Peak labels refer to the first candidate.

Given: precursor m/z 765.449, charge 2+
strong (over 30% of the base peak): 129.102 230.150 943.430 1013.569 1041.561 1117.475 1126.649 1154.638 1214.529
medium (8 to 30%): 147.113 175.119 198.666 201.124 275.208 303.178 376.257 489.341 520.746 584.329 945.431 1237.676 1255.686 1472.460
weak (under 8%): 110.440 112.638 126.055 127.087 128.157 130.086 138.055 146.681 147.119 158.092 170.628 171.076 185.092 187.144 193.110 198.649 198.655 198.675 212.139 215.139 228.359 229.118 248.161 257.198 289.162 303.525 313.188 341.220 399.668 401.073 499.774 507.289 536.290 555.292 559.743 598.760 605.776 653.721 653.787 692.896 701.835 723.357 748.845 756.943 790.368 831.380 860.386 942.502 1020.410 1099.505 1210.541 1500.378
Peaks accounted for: y1 (147.113) | y2 (275.208) | y3 (376.257) | y4 (489.341) | b5 (584.329) | b8 (942.502) | b9 (1041.561) | b10 (1154.638) | b11 (1255.686) | y1-H2O (129.102) | y1-NH3 (130.086) | y2-H2O (257.198) | y12-NH3^2 (692.896) | b11-H2O (1237.676) | a9 (1013.569) | a10 (1126.649) | precursor-NH3^2 (756.943)
Best candidate: KNANRPNFVITKK (99%)
Modifications: none
Calculated mass: 1528.8838 Da
Matched intensity: 50%
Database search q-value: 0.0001
Stretches of unproven order: K1-R5, P6-F8

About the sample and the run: Taxonomy: Schistosoma mansoni. Sample conditions: material: esophageal fragment; time: adult, 45 days after mouse infection. Enzyme: trypsin.